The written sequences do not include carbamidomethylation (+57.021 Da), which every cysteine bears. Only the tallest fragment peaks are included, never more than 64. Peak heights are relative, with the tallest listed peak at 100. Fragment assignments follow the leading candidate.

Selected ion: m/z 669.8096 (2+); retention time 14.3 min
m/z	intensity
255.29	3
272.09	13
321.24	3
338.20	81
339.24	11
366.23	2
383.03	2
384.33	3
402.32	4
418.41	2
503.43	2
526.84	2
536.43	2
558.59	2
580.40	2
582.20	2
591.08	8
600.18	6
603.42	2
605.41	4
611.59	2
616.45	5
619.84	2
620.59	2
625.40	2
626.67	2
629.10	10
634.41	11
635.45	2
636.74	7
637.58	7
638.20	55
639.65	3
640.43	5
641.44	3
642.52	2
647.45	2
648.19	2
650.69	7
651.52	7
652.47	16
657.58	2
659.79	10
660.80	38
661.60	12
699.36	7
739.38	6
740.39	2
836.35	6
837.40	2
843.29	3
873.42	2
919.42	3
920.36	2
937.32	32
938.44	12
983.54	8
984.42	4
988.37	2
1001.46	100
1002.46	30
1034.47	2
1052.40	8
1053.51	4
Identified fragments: 338.20 is y2 +YR; 600.18 is y4 +M(+15.99)D; 699.36 is y5 +V; 836.35 is y6 +H; 937.32 is y7 +T; 1052.40 is y8 +D; 634.41 is y10^2 +SK; 402.32 is b4; 640.43 is b6 +TH; 739.38 is b7 +V; 1001.46 is b9 +M(+15.99)D; 919.42 is y7-18; 1034.47 is y8-18; 384.33 is b4-18; 983.54 is b9-18; 660.80 is precursor-18^2; 740.39 is b7+i; 837.40 is y6+i; 938.44 is y7+i; 1002.46 is b9+i; 1053.51 is y8+i
Hits: {"ASKDTHVM(+15.99)DYR": "confident"}
PTMs: oxidation on M8; Intensity explained: 61%; Bond coverage: 7 of 10; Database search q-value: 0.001; Protein: Proteasome activator complex subunit 2 (Psme2, P97372); Species: Mus musculus; Precursor neutral mass: 1337.605 Da

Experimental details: Sampled organism(s): Mus musculus. Recorded for this sample: run type: fraction series; material: bone marrow-derived macrophage conditioned medium; medium: serum-free medium; time: 24 hours culture; extract: SDS-PAGE gel slices, in-gel trypsin digest. Enzymatic digestion was performed using trypsin. Spectra were acquired on LTQ Orbitrap. Expect fragment mass errors of up to 0.5 m/z.